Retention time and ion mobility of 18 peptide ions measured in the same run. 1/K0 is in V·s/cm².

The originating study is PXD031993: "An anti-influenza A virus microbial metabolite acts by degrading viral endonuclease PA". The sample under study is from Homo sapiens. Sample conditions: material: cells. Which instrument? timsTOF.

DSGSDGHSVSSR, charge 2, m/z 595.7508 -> 1/K0 0.898, RT 6.4 min
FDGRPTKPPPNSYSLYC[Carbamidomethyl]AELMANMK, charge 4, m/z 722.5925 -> 1/K0 1.027, RT 57.1 min
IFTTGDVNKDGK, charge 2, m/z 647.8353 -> 1/K0 0.987, RT 14.9 min
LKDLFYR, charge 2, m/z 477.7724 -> 1/K0 0.845, RT 30.9 min
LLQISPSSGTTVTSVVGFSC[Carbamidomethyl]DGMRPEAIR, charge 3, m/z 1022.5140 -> 1/K0 1.040, RT 70.4 min
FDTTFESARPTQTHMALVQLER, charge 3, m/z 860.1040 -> 1/K0 0.997, RT 52.1 min
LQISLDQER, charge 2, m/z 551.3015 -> 1/K0 0.882, RT 36.4 min
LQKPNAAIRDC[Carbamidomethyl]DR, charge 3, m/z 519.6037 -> 1/K0 0.855, RT 9.1 min
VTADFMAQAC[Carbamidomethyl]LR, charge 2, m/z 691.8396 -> 1/K0 0.977, RT 49.4 min
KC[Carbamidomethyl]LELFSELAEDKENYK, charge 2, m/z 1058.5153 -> 1/K0 1.203, RT 49.8 min
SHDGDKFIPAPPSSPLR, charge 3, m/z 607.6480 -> 1/K0 0.831, RT 38.4 min
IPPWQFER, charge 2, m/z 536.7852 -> 1/K0 0.870, RT 49.9 min
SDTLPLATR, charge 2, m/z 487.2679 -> 1/K0 0.822, RT 29.9 min
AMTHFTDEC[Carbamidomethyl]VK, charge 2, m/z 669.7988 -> 1/K0 0.962, RT 18.0 min
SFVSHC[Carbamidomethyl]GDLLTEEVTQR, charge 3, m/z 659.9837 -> 1/K0 0.860, RT 47.2 min
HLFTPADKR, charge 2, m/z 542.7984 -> 1/K0 0.905, RT 9.9 min
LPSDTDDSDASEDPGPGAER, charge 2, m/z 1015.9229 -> 1/K0 1.134, RT 18.3 min
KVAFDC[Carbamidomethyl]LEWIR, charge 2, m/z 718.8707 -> 1/K0 1.019, RT 61.1 min